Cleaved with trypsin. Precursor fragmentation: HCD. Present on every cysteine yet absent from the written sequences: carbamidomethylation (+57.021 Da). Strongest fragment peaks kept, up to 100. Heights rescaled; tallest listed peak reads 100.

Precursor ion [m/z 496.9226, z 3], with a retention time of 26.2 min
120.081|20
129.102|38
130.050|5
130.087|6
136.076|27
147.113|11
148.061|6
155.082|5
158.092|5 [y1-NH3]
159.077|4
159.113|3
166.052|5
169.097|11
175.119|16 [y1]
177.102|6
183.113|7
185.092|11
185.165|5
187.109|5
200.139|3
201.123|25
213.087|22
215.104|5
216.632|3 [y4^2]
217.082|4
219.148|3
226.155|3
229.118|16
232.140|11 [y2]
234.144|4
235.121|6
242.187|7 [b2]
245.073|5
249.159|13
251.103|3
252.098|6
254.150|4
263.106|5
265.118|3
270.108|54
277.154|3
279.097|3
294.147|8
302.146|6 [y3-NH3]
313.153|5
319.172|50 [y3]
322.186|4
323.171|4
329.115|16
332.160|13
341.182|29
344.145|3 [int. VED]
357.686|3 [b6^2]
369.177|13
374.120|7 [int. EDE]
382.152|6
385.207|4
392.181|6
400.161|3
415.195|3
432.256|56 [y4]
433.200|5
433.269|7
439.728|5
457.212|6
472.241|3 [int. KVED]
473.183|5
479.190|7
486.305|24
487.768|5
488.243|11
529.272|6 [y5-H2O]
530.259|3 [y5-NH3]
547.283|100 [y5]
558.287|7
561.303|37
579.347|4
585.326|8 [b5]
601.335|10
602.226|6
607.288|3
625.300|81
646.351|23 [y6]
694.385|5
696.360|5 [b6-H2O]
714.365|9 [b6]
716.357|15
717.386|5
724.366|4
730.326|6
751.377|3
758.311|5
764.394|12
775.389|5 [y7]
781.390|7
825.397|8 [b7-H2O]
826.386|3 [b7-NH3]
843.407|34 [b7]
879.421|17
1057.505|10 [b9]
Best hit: IKVEDEEVDLSGR
How sure: 0.98
Mods: none; Formula: C62H105N17O25; Explained intensity: 33%; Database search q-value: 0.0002; Measured neutral mass: 1487.746 Da; Residues the ladder does not order: I1-K2, V3-D5